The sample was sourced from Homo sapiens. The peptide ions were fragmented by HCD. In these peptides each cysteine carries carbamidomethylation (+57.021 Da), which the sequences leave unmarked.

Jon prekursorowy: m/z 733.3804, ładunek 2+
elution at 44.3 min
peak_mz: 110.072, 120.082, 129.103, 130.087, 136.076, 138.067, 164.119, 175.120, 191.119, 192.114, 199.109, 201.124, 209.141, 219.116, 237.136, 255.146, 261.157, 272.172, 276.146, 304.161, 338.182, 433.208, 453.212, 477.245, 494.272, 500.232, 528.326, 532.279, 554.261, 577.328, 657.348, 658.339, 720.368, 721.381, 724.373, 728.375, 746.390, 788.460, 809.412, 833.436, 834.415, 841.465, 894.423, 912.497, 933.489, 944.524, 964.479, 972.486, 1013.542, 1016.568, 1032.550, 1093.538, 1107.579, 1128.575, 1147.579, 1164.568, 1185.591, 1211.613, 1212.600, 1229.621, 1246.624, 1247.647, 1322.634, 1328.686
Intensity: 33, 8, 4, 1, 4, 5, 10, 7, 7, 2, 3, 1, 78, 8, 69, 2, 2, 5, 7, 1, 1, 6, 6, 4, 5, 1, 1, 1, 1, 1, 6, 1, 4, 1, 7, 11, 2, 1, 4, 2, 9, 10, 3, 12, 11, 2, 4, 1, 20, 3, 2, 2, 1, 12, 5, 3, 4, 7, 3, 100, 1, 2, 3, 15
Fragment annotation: 175.120 is y1 +R; 494.272 is y4 +FTA; 657.348 is y5 +Y; 728.375 is y6 +A; 841.465 is y7 +L; 912.497 is y8 +A; 1013.542 is y9 +T; 1128.575 is y10 +D; 1229.621 is y11 +T; 1328.686 is y12 +V; 237.136 is b2 +HV; 338.182 is b3 +T; 453.212 is b4 +D; 554.261 is b5 +T; 809.412 is b8 +ALA; 972.486 is b9 +Y; 477.245 is y4-NH3; 1211.613 is y11-H2O; 1212.600 is y11-NH3; 720.368 is b7-H2O; 209.141 is a2; 724.373 is parent-H2O 2+; 201.124 is VT internal; 110.072 is immonium H; 120.082 is immonium F; 136.076 is immonium Y
Ranking: {"HVTDTALAYFTAR": "99%"}
Molecular formula: C66H100N18O20 | Monoisotopic mass: 1464.7361 Da | Precursor error: +6.9 ppm | Backbone bonds with an ion: 10 of 12 | Protein: F-box/LRR-repeat protein 16 (FBXL16, Q8N461) | Protein positions: 279-291